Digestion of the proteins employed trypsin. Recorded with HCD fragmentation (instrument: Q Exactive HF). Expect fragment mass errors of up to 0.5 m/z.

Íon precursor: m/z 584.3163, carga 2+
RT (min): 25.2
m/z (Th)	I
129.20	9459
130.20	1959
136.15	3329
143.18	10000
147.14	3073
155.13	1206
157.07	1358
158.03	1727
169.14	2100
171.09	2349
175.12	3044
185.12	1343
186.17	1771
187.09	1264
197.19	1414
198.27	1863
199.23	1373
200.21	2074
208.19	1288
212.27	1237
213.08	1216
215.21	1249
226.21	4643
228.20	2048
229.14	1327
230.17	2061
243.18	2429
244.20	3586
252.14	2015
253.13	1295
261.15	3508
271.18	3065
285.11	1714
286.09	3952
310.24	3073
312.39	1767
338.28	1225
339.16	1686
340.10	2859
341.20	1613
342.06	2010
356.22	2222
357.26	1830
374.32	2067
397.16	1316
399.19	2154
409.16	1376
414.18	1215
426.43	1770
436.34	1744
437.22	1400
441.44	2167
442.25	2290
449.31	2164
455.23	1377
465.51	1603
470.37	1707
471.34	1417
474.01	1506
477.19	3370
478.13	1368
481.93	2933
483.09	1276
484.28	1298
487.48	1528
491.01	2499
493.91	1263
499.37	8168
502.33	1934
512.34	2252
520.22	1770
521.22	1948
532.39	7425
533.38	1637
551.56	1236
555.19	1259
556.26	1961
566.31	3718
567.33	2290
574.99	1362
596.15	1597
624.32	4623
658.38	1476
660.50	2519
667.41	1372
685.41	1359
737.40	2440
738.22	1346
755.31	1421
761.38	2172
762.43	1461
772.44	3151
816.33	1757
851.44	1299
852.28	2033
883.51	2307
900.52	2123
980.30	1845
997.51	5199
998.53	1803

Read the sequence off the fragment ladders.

Precursor record: m/z 584.3163 | charge 2+ | neutral mass 1166.618 Da.

y series, C-terminal end first, starting from the mass of water plus a proton (19.018):
y1 147.14: +128.12 = K/Q
y2 261.15: +114.01 = N
y3 374.32: +113.17 = L/I
y4 521.22: +146.90 = F
y5 658.38: +137.16 = H
y6 772.44: +114.06 = N
y7 900.52: +128.08 = K/Q
y8 997.51: +96.99 = P
Step from the final y ion to the whole peptide (MH+): 170.12 = a gap that fits A + V, or G + L/I (order open)

So far the sequence reads [gap 170.12]P(K/Q)NHFLN(K/Q), with masses in place of the unread parts. Any L could be I.

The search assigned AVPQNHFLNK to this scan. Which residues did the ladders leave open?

AV accounts for the 170.12 gap (calc. 170.106).
The whole peptide comes to 1166.620 Da, against 1166.618 measured.

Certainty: 0.99
Peak labels:
147.14 → y1 +K
261.15 → y2 +N
374.32 → y3 +L
521.22 → y4 +F
658.38 → y5 +H
772.44 → y6 +N
900.52 → y7 +Q
997.51 → y8 +P
499.37 → y8^2+
171.09 → b2 +AV
243.18 → y2-H2O
356.22 → y3-H2O
143.18 → a2
998.53 → y8 iso1